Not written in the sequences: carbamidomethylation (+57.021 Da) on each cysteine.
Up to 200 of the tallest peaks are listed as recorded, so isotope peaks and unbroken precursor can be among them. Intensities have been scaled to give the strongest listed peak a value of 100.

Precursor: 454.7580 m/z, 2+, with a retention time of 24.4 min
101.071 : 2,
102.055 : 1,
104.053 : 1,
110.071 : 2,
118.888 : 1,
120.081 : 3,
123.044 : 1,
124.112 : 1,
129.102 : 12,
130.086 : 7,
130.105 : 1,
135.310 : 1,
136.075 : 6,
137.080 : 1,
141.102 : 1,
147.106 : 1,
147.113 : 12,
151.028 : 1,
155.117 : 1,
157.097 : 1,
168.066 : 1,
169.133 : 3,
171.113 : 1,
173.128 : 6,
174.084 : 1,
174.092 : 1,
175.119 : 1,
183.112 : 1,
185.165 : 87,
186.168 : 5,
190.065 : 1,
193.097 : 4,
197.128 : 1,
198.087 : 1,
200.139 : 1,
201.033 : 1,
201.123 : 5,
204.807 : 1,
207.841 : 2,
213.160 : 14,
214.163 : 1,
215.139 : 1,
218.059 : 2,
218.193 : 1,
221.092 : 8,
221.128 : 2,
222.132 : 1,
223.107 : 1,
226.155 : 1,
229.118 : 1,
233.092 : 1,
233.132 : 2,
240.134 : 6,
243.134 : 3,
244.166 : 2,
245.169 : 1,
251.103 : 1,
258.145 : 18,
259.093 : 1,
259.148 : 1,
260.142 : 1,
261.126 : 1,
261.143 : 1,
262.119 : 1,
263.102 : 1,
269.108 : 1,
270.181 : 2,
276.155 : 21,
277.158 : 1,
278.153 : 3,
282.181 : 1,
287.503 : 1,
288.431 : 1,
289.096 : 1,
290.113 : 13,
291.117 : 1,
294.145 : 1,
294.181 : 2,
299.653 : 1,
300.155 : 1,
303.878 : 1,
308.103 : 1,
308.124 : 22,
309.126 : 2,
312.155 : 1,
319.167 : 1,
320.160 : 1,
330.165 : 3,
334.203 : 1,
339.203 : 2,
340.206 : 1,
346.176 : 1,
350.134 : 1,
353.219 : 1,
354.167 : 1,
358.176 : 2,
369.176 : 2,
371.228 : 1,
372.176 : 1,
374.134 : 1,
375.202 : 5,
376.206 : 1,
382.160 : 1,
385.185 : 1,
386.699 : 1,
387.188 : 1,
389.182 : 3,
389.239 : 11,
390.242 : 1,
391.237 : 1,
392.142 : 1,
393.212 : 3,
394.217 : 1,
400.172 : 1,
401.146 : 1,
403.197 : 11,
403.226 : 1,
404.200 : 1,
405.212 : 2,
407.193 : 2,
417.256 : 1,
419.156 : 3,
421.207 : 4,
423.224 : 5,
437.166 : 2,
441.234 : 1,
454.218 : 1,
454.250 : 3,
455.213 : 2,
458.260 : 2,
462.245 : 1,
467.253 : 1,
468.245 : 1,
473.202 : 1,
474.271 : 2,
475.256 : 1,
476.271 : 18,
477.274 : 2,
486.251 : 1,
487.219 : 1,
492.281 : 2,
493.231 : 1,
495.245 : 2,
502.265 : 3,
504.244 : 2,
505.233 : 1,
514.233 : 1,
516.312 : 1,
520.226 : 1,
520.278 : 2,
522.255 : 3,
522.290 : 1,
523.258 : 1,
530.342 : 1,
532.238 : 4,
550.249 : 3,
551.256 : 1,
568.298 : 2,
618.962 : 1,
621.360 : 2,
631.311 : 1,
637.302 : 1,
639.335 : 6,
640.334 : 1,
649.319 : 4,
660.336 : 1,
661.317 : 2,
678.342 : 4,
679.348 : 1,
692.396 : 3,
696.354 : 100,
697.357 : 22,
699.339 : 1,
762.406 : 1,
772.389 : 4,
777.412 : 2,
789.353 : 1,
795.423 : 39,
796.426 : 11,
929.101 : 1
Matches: {"IVGYSIEK": "99%"}
Molecular formula: C42H69N9O13
Calculated mass: 907.5015 Da
Precursor mass error: -0.0 ppm
Share of listed intensity explained: 76%
Bond coverage: 7 of 7
Observed mass: 907.501 Da
Assignments: 147.113 (y1); 276.155 (y2); 389.239 (y3); 476.271 (y4); 639.335 (y5); 696.354 (y6); 795.423 (y7); 213.160 (b2); 270.181 (b3); 520.278 (b5); 762.406 (b7); 129.102 (y1-H2O); 130.086 (y1-NH3); 258.145 (y2-H2O); 371.228 (y3-H2O); 458.260 (y4-H2O); 678.342 (y6-H2O); 777.412 (y7-H2O); 502.265 (b5-H2O); 185.165 (a2); 492.281 (a5); 157.097 (internal VG); 173.128 (internal SI-CO); 183.112 (internal SI-H2O); 193.097 (internal GY-CO); 201.123 (internal SI); 215.139 (internal IE-CO); 221.092 (internal GY); 223.107 (internal YS-CO); 233.092 (internal YS-H2O); 243.134 (internal IE); 251.103 (internal YS); 290.113 (internal GYS-H2O); 308.124 (internal GYS); 312.155 (internal SIE-H2O); 320.160 (internal VGY); 330.165 (internal SIE); 407.193 (internal VGYS); 421.207 (internal GYSI); 493.231 (internal YSIE); 102.055 (imm E); 136.075 (imm Y); 130.105 (y1-H2O isotope); 137.080 (imm Y isotope); 186.168 (a2 isotope); 214.163 (b2 isotope); 259.148 (y2-H2O isotope); 277.158 (y2 isotope); 291.117 (internal GYS-H2O isotope); 309.126 (internal GYS isotope); 390.242 (y3 isotope); 477.274 (y4 isotope); 640.334 (y5 isotope); 679.348 (y6-H2O isotope); 697.357 (y6 isotope); 796.426 (y7 isotope)

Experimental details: Sample from Homo sapiens. Recorded for this sample: material: right atrium biopsy; clinical group: mitral valve regurgitation; fraction: 1. Enzymatic digestion was performed using trypsin. Instrument: Q Exactive (fragmentation by HCD).